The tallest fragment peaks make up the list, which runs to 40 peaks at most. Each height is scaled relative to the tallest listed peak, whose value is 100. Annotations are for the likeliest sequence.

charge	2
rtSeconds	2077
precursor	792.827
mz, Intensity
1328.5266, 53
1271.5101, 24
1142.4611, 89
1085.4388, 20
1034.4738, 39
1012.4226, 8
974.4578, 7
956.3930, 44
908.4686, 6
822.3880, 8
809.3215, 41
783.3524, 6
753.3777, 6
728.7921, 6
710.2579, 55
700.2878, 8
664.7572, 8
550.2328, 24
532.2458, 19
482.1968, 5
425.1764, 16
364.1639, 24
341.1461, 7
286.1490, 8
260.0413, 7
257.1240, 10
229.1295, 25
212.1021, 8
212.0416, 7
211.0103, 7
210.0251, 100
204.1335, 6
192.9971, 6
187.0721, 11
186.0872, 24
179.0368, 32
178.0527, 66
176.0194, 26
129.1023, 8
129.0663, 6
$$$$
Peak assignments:
204.1335  y2 +GK
364.1639  y3 +C[Carbamidomethyl]
550.2328  y5 +GE
710.2579  y6 +C[Carbamidomethyl]
809.3215  y7 +V
956.3930  y8 +F
1085.4388  y9 +E
1142.4611  y10 +G
1271.5101  y11 +E
1328.5266  y12 +G
664.7572  y12 2+
700.2878  y13 2+ +A
728.7921  y14 2+ +G
129.0663  b2 +GA
186.0872  b3 +G
257.1240  b4 +A
129.1023  y1-H2O
425.1764  b6-H2O
482.1968  b7-H2O
229.1295  a4
187.0721  internal GE
Plausible peptides:
1. GAGAGEGEFVC[Carbamidomethyl]GEC[Carbamidomethyl]GK - firm
Formula: C63H97N19O25S2; Explained intensity: 58%; Bonds covered: 12 of 15; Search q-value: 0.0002; Protein match: Zinc finger protein 74 (ZNF74, Q16587); Residues: 240-255; Species: Homo sapiens; Precursor neutral mass: 1583.639 Da; Order not shown by the fragments: G1-A2, G12-E13, G15-K16

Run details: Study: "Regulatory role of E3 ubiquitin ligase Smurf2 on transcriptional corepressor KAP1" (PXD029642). Sample origin: Homo sapiens. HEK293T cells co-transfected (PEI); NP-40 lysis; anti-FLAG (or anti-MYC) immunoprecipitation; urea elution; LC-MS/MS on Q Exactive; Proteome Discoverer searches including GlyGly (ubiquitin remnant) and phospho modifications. enzyme=trypsin. Run on Q Exactive, fragmented with HCD.